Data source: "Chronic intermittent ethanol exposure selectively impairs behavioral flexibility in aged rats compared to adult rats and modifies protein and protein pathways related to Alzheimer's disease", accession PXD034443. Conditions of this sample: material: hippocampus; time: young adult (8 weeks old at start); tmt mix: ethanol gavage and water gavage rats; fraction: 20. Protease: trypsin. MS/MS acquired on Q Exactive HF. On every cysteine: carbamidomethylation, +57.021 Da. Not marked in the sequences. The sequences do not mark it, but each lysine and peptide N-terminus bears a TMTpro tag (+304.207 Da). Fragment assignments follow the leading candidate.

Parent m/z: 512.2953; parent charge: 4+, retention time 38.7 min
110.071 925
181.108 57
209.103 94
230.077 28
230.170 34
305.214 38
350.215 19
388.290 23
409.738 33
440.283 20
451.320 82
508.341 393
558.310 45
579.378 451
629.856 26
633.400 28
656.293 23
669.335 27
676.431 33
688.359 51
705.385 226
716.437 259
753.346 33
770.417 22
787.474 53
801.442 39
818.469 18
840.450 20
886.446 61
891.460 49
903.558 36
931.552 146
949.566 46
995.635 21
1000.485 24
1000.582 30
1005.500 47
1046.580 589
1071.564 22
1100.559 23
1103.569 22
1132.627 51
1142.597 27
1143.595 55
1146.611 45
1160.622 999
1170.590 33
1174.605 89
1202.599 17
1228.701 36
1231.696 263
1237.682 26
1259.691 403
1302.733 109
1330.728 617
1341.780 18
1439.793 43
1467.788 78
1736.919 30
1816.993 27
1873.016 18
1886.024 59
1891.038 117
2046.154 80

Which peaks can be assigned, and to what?
- y1, 451.320
- y2, 508.341
- y3, 579.378
- y4, 716.437
- y5, 787.474
- y7, 1000.582
- y8++, 558.310
- y9, 1228.701
- y10, 1341.780
- b3, 705.385
- b4, 818.469
- b4++, 409.738
- b5, 931.552
- b6, 1046.580
- b7, 1160.622
- b8, 1259.691
- b9, 1330.728
- b10, 1467.788
- y11-NH3, 1439.793
- b3-NH3, 688.359
- b4-NH3, 801.442
- b7-NH3, 1143.595
- a5, 903.558
- a7, 1132.627
- a8, 1231.696
- a9, 1302.733
- p, 2046.154
- internal AH-CO, 181.108
- internal AH, 209.103
- internal N[+0.9840]N, 230.077
- immonium H, 110.071
- tag ion, 305.214

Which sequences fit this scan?
- REDLLN[+0.9840]NVAHAGK [secure]